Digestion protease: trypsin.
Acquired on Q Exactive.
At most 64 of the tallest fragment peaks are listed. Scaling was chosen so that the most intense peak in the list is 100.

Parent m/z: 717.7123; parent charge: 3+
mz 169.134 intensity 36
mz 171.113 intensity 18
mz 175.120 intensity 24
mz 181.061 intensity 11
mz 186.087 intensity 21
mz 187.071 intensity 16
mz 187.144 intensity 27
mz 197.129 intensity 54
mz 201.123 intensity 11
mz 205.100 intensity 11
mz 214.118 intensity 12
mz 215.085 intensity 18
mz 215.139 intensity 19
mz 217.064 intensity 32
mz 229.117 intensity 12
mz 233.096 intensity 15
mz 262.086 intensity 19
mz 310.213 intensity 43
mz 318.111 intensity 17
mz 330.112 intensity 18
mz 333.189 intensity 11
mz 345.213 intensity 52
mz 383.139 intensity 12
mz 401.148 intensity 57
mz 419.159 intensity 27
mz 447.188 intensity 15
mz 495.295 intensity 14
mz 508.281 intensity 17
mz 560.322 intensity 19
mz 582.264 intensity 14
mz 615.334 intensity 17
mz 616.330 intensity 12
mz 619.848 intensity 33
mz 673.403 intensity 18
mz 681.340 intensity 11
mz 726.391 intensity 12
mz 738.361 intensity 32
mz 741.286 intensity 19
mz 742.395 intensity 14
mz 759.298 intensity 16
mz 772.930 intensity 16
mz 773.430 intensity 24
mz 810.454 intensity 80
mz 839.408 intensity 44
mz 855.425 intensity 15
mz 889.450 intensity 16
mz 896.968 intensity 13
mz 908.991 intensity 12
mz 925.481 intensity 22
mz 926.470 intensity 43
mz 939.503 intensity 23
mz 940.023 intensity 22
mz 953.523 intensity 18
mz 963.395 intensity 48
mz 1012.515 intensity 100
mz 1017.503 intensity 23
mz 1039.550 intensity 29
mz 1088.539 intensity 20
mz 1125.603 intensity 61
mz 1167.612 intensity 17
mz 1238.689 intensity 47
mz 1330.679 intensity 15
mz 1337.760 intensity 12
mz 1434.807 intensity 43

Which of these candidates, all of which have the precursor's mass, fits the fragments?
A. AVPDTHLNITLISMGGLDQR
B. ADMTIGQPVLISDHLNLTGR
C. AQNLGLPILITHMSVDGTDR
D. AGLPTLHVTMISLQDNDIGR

Answer: B, ADMTIGQPVLISDHLNLTGR. A count of matched b and y ions gives 2 for A, 15 for B, 1 for C and 2 for D.

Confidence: 99%
Fragment assignments: 175.12 = y(1) | 333.19 = y(3) | 560.32 = y(5) | 673.40 = y(6) | 810.45 = y(7) | 925.48 = y(8) | 1012.52 = y(9) | 1125.60 = y(10) | 1238.69 = y(11) | 619.85 = y(11)(2+) | 1337.76 = y(12) | 1434.81 = y(13) | 187.07 = b(2) | 318.11 = b(3) | 419.16 = b(4) | 772.93 = y(14)-H2O(2+) | 773.43 = y(14)-NH3(2+) | 908.99 = y(17)-NH3(2+) | 401.15 = b(4)-H2O | 310.21 = internal-PVL